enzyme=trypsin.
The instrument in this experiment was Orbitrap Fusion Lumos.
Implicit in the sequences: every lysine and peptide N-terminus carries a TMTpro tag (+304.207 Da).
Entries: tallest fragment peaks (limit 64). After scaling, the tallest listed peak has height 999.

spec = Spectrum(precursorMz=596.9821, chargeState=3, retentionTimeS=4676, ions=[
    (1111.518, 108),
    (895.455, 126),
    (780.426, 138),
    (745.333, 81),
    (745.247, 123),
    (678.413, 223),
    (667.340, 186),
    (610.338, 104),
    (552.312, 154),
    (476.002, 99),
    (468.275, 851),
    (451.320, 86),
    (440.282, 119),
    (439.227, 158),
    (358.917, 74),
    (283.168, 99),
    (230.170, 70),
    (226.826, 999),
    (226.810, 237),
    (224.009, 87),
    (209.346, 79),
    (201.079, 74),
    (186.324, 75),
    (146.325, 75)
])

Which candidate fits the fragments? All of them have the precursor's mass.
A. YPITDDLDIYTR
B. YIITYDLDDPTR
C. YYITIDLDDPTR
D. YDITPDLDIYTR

YPITDDLDIYTR (A). Matched b and y fragment ions: 8 for A, 1 for B, 1 for C and 6 for D.

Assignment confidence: high, 99%
Peak annotations:
439.23,y3
440.28,a1
468.28,b1
552.31,y4
667.34,y5
678.41,b3
780.43,y6
895.46,y7
1111.52,y9